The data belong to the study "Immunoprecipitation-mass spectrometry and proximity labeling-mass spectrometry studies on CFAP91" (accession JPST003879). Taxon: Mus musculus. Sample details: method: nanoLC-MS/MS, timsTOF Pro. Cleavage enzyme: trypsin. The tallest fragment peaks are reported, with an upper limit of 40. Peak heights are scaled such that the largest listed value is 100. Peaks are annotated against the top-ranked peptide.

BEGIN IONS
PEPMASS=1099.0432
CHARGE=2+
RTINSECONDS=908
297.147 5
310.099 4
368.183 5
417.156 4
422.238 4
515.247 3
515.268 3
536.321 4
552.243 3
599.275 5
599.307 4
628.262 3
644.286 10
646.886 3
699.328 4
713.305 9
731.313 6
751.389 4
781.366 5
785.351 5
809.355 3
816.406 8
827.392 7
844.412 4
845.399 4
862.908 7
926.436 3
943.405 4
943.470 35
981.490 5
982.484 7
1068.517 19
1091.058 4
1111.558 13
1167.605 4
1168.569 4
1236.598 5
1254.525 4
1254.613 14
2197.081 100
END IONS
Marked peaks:
| m/z | ion |
|---|---|
| 422.24 | y3 |
| 515.25 | b5 |
| 644.29 | b6 |
| 713.31 | b7-H2O |
| 731.31 | b7 |
| 751.39 | y6 |
| 816.41 | a8 |
| 844.41 | b8 |
| 943.47 | b9 |
| 981.49 | y8 |
| 1068.52 | y9 |
| 1111.56 | b11-H2O |
| 1167.61 | y10 |
| 1236.60 | y11-H2O |
| 1254.61 | y11 |
| 2197.08 | precursor |
Potential peptides: {"[Carbamidomethyl]-GLSAEESLVSVSTEDTLFQK": "65%"}
Measured neutral mass: 2196.072 Da